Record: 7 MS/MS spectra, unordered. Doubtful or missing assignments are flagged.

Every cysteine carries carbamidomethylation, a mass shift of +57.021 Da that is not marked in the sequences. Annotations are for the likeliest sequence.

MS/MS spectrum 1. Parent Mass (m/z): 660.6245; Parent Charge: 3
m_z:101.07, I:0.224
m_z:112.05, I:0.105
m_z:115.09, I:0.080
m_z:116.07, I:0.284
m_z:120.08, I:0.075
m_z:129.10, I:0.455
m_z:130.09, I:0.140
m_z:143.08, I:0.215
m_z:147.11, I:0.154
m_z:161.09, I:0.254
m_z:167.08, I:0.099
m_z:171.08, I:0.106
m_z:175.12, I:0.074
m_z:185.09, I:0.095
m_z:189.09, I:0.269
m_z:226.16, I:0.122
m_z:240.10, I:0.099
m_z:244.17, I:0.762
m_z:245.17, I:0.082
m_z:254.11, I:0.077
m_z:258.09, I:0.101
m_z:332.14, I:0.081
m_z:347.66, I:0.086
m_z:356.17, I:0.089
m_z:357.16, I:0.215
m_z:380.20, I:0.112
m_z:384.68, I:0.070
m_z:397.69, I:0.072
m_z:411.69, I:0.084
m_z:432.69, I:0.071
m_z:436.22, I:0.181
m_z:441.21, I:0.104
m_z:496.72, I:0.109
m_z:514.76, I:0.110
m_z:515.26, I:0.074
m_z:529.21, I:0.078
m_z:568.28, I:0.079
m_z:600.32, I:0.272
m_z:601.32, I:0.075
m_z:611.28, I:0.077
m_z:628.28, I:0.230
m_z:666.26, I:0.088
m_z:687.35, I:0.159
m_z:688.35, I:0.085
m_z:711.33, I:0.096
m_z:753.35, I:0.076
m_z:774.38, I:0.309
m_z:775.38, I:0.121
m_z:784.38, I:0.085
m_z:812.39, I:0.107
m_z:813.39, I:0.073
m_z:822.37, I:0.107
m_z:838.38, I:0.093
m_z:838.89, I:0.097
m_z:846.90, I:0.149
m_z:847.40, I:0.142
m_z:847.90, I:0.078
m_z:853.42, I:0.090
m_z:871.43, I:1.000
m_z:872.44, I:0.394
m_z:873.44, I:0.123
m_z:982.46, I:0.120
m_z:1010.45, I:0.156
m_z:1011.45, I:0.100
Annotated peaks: nothing assigned
Peptide call: unassigned
Observed mass: 1978.852 Da

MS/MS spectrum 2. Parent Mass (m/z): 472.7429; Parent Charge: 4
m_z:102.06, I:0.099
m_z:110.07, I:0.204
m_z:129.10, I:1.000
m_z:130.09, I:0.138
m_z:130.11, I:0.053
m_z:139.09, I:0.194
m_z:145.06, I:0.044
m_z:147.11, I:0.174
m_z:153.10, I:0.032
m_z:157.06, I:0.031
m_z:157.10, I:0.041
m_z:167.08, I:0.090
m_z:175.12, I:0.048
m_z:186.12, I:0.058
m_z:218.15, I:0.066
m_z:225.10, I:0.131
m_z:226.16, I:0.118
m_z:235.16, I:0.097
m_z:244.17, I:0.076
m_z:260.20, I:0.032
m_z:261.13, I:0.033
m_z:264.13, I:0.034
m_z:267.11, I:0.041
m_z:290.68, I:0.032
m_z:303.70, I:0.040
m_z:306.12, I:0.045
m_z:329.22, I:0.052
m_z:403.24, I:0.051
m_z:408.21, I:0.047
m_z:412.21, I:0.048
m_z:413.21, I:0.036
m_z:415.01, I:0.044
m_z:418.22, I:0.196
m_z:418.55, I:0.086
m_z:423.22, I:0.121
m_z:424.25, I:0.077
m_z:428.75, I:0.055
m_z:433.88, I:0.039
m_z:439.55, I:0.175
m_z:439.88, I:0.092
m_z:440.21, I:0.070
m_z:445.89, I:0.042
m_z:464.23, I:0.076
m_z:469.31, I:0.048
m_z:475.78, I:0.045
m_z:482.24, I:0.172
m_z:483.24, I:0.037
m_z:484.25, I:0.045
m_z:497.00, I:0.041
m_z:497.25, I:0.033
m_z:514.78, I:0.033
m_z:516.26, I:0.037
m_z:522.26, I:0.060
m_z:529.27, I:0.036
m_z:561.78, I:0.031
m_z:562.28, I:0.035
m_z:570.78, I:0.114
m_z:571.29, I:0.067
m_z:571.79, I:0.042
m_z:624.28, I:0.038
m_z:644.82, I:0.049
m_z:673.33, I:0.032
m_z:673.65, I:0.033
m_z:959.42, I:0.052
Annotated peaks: nothing assigned
Peptide call: none found
Observed mass: 1886.942 Da

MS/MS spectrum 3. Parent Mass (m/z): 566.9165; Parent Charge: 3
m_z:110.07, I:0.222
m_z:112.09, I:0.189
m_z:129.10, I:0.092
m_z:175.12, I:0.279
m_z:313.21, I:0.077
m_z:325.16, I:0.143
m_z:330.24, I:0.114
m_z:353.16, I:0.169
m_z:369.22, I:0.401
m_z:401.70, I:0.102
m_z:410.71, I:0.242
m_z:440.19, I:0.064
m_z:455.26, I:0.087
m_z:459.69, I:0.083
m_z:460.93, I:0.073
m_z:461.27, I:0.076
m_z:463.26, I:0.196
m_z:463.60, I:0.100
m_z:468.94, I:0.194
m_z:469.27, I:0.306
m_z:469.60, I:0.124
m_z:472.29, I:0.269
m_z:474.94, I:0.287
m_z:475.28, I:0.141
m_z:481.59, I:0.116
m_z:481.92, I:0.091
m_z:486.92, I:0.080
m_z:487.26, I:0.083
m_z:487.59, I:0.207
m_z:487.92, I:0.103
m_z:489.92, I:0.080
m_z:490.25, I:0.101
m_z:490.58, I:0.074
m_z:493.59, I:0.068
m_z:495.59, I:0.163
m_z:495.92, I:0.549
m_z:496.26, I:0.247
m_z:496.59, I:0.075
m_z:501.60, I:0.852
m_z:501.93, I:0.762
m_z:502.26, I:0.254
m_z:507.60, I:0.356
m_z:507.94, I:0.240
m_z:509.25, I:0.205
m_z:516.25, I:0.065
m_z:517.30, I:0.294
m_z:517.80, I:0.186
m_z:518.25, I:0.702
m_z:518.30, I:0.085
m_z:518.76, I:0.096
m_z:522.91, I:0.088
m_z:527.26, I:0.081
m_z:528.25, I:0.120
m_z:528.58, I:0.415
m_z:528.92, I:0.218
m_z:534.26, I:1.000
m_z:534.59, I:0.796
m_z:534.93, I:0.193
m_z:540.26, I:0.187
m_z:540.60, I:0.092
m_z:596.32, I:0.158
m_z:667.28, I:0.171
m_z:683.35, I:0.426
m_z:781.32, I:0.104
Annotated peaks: nothing assigned
Peptide call: unknown
Observed mass: 1697.728 Da

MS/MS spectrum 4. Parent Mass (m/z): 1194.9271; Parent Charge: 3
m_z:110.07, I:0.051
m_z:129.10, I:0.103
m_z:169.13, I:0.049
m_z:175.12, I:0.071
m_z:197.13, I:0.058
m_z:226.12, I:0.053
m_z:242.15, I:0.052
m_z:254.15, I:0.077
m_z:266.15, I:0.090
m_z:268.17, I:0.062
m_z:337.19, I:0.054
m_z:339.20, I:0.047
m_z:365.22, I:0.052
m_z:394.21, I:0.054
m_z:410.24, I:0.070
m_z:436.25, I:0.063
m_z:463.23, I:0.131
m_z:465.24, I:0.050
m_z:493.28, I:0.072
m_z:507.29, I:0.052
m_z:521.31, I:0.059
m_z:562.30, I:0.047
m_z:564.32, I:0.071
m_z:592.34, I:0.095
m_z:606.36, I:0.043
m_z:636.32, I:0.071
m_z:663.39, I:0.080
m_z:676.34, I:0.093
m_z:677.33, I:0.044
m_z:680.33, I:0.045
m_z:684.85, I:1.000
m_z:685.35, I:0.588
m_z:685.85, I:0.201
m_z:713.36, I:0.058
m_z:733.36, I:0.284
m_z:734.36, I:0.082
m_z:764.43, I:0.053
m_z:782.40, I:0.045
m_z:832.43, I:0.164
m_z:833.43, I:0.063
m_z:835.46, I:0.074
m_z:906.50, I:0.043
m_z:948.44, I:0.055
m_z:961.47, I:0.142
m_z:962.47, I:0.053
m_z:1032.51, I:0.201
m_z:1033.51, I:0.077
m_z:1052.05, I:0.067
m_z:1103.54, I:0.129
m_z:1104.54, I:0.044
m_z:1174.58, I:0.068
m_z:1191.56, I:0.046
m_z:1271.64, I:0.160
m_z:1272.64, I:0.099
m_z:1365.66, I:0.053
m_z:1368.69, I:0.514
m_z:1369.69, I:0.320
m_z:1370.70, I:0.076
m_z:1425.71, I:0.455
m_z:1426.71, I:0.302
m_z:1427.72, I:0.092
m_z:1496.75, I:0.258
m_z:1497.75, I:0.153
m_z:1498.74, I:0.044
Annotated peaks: nothing assigned
Peptide call: unassigned
Observed mass: 3581.759 Da

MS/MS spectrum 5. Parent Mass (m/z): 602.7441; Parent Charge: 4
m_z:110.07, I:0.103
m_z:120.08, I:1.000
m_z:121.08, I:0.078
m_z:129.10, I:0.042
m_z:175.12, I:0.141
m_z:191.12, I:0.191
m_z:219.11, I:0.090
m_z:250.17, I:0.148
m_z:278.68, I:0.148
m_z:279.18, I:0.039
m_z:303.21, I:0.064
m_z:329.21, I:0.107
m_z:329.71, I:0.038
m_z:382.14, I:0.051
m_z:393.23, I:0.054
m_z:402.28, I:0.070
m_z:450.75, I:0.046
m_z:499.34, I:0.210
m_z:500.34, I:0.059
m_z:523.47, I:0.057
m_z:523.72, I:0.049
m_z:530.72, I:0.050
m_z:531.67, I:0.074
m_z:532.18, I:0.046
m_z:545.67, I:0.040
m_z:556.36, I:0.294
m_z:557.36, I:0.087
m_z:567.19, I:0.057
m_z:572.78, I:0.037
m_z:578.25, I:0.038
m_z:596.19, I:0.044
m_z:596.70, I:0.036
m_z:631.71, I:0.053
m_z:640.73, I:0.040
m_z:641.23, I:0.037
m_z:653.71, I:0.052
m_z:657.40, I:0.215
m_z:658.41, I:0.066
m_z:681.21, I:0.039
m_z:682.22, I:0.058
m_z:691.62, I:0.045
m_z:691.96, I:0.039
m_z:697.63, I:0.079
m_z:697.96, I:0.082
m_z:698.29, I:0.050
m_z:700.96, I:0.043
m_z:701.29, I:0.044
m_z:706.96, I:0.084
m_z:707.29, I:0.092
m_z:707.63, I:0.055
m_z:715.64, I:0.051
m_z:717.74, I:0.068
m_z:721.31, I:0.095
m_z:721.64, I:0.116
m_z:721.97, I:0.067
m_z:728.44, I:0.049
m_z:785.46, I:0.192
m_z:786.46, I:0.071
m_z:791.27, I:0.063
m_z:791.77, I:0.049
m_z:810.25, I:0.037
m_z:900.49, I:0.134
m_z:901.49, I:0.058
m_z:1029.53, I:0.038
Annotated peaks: nothing assigned
Peptide call: no confident match
Observed mass: 2406.947 Da

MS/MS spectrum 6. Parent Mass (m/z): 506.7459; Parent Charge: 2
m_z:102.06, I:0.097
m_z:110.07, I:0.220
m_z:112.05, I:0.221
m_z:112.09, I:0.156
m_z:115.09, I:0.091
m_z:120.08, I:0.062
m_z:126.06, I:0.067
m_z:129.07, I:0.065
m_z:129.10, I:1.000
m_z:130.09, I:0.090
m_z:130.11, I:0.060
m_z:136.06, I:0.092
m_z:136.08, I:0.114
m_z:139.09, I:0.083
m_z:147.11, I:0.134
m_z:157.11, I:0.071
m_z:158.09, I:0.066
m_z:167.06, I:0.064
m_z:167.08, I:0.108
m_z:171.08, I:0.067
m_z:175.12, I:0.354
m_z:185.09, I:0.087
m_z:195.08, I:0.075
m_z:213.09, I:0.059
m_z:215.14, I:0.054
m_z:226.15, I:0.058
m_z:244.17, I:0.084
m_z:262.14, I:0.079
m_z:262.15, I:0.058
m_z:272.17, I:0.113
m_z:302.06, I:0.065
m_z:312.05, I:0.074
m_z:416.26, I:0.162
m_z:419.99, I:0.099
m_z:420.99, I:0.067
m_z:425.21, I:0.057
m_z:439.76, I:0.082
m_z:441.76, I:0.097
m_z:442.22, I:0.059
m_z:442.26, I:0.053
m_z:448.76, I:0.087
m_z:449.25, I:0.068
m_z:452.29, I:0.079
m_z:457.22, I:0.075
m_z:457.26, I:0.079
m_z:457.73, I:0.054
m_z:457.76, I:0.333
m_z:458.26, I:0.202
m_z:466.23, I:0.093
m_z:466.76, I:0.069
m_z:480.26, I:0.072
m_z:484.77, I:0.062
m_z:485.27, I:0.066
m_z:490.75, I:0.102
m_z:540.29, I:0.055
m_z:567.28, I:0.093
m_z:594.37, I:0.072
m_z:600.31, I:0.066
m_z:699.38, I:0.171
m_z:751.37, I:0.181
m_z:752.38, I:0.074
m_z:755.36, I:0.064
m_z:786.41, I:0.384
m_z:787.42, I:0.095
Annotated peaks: y1-H2O (157.11), y1 (175.12), b2-NH3 (213.09), y2-H3PO4 (244.17), b4-NH3 (425.21), b4 (442.22), y3 (457.26), precursor-H3PO4++ (457.76), y7-H3PO4 (786.41), y7-H3PO4 iso1 (787.42)
Peptide call: KTIVNDS(+79.97)R
Confidence: about even, 45%
Next best: KT(+79.97)IVNDSR (less likely, 25%); RDSLQVS(+79.97)K (less likely, 5%)
Observed mass: 1011.477 Da

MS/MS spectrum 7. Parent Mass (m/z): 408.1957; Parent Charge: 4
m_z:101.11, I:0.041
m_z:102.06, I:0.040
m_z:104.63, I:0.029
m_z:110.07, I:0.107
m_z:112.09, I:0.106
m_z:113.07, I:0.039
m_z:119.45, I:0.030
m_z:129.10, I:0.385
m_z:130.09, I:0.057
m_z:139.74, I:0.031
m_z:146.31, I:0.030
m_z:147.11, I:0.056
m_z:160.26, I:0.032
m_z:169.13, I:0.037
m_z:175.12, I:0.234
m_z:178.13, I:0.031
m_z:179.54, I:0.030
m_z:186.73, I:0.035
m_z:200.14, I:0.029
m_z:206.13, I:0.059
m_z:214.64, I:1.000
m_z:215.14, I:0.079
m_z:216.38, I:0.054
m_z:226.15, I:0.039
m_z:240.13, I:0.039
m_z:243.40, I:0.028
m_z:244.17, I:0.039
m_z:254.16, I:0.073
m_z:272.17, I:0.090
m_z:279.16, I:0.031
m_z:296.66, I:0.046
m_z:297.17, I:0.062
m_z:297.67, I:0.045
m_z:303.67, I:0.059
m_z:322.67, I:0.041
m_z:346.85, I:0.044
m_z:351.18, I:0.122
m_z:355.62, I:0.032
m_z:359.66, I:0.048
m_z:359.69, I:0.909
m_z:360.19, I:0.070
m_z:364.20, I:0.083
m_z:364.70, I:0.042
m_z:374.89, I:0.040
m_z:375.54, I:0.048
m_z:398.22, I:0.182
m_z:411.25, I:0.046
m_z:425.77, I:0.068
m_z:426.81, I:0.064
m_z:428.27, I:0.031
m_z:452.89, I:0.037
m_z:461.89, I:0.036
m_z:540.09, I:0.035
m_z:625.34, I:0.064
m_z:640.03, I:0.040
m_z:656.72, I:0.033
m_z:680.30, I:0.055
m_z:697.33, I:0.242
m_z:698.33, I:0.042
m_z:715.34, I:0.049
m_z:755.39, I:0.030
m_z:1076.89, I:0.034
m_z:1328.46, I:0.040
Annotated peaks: a1 (101.11), imm(H) (110.07), y1 (175.12), b4++ (215.14), b2-H2O (240.13), y2-H2O (254.16), y2 (272.17), b3-H2O (297.17), b9+++ (359.69), y6++ or b10+++ (398.22), b4-H2O (411.25), y6-H3PO4 (697.33), y6-H3PO4 iso1 (698.33)
Peptide call: KEGNHIRQNNS(+79.97)PR
Confidence: almost certain, 99%
Calculated monoisotopic mass: 1628.7533 Da
Precursor mass error: +0.3 ppm
Share of listed intensity explained: 37%
Bonds covered: 4 of 12
Observed mass: 1628.754 Da

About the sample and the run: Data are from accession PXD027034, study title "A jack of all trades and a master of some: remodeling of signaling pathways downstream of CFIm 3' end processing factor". Sampled organism(s): Homo sapiens. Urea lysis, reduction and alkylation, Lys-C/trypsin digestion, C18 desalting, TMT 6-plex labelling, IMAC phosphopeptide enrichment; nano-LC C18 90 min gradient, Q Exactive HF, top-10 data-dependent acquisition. The experiment used Q Exactive HF as its mass spectrometer. Expect fragment mass errors of up to 0.5 m/z.